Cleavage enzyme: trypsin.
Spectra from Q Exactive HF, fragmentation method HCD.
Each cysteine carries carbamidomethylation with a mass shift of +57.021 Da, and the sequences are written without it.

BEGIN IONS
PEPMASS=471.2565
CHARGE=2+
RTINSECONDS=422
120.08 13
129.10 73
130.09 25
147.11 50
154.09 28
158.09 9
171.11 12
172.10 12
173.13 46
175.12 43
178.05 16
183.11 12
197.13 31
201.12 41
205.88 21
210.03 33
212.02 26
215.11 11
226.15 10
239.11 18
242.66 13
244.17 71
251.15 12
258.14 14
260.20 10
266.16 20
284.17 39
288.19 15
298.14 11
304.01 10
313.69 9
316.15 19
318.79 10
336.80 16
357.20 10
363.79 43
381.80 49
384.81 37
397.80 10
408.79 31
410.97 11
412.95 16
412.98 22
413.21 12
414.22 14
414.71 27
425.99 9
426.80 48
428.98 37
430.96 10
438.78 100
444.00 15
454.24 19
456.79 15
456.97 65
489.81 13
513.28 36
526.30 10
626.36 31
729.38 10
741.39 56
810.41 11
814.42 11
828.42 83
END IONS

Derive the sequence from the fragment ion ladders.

Precursor (2+) at m/z 471.2565: neutral mass 940.498 Da.

From the C-terminus, the y series, with water plus one proton (19.018) as its origin:
y1 147.11: +128.09 = K
y2 284.17: +137.06 = H
y4 513.28: +229.11 = a gap that may be Q + T (this step gives no order)
y5 626.36: +113.08 = L/I
y6 741.39: +115.03 = D
y7 828.42: +87.03 = S
Subtracting the last y ion from MH+: 113.09 = L/I

b-ion series, N-terminus onward, starting at 1.007 (a proton):
b2 201.12: +200.11 = a gap that may be L/I + S, or T + V (this step gives no order)
b3 316.15: +115.03 = D

Sequence with mass gaps: LSDL<229.11>HK. Each L may be isoleucine.

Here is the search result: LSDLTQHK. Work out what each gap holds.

229.11 Da is TQ, whose residues add up to 229.106.
Calculated mass 940.498 Da; observed 940.498 Da.

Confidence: 0.99
Explained peaks: 129.10 [y1-H2O] | 130.09 [y1-NH3] | 147.11 [y1] | 173.13 [a2] | 183.11 [b2-H2O] | 201.12 [b2] | 266.16 [y2-H2O] | 284.17 [y2] | 298.14 [b3-H2O] | 313.69 [y5^2] | 316.15 [b3] | 414.71 [y7^2] | 513.28 [y4] | 626.36 [y5] | 741.39 [y6] | 810.41 [y7-H2O] | 828.42 [y7]